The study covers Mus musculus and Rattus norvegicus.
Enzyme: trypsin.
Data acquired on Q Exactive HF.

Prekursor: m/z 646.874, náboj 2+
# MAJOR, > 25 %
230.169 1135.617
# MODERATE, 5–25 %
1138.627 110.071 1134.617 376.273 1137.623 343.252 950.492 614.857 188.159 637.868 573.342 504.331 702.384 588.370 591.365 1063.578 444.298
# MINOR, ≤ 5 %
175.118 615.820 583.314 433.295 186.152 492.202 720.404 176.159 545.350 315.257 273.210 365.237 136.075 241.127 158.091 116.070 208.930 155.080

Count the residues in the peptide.
It has 7 residues.

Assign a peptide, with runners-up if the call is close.
- [+229.1629]-LTEESQK[+229.1629] (99%)

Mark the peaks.
ion	m/z
cleaved tag	230.169
a1	315.257
b1	343.252
y1	376.273
b2	444.298
y2	504.331
a3	545.350
b3	573.342
y3	591.365
prec-H2O++	637.868
b4	702.384
y4	720.404
y6	950.492

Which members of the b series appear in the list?
b1, b2, b3 and b4.

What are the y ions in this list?
y1, y2, y3, y4 and y6.

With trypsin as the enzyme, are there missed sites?
The peptide contains none.